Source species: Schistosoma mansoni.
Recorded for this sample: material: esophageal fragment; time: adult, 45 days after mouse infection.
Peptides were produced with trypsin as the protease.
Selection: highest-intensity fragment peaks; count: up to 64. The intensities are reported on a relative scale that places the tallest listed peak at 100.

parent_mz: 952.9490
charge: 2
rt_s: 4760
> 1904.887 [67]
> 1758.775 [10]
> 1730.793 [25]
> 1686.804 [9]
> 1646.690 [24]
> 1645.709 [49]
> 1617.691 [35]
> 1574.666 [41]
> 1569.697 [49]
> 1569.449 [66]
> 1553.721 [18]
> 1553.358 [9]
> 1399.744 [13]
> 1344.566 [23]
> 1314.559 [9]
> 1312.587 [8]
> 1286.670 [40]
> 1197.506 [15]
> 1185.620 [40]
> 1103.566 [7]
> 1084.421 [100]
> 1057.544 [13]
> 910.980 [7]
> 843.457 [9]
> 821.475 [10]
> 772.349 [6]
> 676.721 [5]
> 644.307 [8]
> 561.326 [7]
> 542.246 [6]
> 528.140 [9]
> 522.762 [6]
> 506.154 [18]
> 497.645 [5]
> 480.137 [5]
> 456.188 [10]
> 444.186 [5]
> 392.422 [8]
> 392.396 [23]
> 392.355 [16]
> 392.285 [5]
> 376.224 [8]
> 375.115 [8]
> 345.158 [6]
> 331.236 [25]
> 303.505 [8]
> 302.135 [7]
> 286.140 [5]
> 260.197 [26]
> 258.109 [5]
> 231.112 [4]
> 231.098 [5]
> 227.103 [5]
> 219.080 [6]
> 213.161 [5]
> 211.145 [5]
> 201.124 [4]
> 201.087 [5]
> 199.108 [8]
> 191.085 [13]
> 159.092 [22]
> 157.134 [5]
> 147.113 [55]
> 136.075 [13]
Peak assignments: y1 +K at 147.113 | y2 +I at 260.197 | y3 +A at 331.236 | y5 +TE at 561.326 | y7 +LF at 821.475 | y9 +VD[Cation:Na] at 1057.544 | y11 +GA at 1185.620 | y12 +T at 1286.670 | y13 +L at 1399.744 | y16 +DGD at 1686.804 | b2 +MS at 219.080 | b5 +DGD at 506.154 | b11 at 1084.421 | b12 +L at 1197.506 | b13 +F at 1344.566 | b15 +TE at 1574.666 | b16 +A at 1645.709 | b17 +I at 1758.775 | a2 at 191.085 | a17 at 1730.793 | parent at 1904.887 | internal EA at 201.087 | internal TE at 231.098 | internal GDL at 286.140 | internal TEA at 302.135 | internal SDGD at 375.115
Best hit: MSDGDLTGAVDLFTEAIK with a sodium ion in place of a proton (+21.982 Da); the site is not settled - 0.90
Taxon: Schistosoma mansoni
Precursor neutral mass: 1903.883 Da